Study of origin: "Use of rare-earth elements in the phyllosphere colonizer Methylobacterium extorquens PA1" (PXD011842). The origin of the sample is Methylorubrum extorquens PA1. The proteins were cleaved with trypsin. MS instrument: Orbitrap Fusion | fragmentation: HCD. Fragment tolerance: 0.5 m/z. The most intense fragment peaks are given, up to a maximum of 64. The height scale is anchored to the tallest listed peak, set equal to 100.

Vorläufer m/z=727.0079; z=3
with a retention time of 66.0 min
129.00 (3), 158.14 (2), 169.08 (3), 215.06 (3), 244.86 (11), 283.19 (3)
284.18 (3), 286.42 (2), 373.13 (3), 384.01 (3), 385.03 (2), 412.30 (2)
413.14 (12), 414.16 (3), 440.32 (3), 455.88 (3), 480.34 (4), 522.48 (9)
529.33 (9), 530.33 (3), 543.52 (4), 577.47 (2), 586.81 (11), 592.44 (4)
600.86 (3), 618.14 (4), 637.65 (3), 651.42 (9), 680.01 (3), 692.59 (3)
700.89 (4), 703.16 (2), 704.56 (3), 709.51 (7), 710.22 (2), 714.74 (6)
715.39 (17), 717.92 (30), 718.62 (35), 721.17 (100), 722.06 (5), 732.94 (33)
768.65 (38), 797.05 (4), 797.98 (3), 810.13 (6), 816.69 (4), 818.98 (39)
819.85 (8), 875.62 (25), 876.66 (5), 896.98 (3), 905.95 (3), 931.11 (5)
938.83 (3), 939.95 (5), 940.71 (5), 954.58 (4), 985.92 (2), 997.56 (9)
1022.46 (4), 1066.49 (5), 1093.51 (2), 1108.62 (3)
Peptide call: QGDELTAYEEGWRDSPIGR [almost certain]
Modified residues: none; Molecular formula: C93H139N27O34; Share of listed intensity explained: 58%; Backbone bonds with an ion: 9 of 18; Measured neutral mass: 2178.002 Da; Order not shown by the fragments: Q1-G2, T6-A7, G11-D14, S15-R19
Ions assigned: 169.08 b2-NH3 | 283.19 b3-H2O | 413.14 b4-NH3 | 414.16 b4-NH3 M+1 | 522.48 y9²⁺ | 529.33 y5 | 530.33 y5 M+1 | 586.81 y10²⁺ | 651.42 y11²⁺ | 715.39 b7 | 721.17 precursor-H2O³⁺ | 732.94 y12²⁺ | 768.65 y13²⁺ or b13²⁺ | 818.98 y14²⁺ | 875.62 y15²⁺ | 939.95 y16²⁺ | 997.56 y17²⁺